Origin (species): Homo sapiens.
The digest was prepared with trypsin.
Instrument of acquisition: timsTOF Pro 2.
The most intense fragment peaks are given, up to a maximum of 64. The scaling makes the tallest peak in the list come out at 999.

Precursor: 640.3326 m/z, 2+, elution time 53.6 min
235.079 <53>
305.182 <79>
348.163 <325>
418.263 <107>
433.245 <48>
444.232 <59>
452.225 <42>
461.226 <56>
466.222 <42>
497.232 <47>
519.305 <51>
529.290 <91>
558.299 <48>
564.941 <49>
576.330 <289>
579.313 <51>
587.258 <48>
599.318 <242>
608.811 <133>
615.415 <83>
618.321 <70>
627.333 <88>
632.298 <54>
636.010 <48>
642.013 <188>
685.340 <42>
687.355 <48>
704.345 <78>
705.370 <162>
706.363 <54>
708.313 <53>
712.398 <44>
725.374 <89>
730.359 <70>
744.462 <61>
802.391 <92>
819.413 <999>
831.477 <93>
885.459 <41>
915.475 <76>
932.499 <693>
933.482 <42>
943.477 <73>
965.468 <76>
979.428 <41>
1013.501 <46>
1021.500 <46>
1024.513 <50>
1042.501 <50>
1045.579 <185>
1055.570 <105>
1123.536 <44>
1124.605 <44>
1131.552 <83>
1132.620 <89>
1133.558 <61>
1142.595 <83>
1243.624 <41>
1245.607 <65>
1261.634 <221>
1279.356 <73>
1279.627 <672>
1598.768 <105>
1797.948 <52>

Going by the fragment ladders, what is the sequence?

For the precursor at m/z 640.3326 in charge state 2+, the neutral mass is 1278.651 Da.

y ladder (C-terminus first), start = water + proton (19.018):
y ion 305.182: +286.164 = a gap that this step does not resolve
y ion 418.263: +113.081 = L/I
y ion 519.305: +101.042 = T
y ion 576.330: +57.025 = G
y ion 705.370: +129.040 = E
y ion 819.413: +114.043 = N
y ion 932.499: +113.086 = L/I
y ion 1045.579: +113.080 = L/I
y ion 1132.620: +87.041 = S
From the last y ion to the whole peptide (MH+): 147.04 = M(+15.99)

Series: b; read from: N-terminus; start: a proton (1.007):
b2 235.079: +234.072 = a gap that may be M(+15.99) + S (this step gives no order)
b3 348.163: +113.084 = L/I
b ion 1133.558: +785.395 = a gap that this step does not resolve
From the last b ion to the whole peptide (MH+, less water): 128.09 = K

The complement of y 305.182 lies 158.07 from b 1133.558: a gap that may be A + S, or G + T (this step gives no order)

These singly charged ions give only part of the sequence: M[+15.9949]SLLNEGTL[gap 158.07]K. I and L are not distinguished.

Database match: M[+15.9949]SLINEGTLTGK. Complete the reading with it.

158.07 Da is TG, whose residues add up to 158.069.
Total: 1278.649 Da calculated, 1278.651 Da from the precursor.

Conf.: 99%
What each peak is: 305.182 is y3 | 418.263 is y4 | 519.305 is y5 | 576.330 is y6 | 705.370 is y7 | 819.413 is y8 | 932.499 is y9 | 1045.579 is y10 | 1132.620 is y11 | 235.079 is b2 | 348.163 is b3 | 1133.558 is b11 | 687.355 is y7-H2O | 802.391 is y8-NH3 | 915.475 is y9-NH3 | 558.299 is y11-NH3^2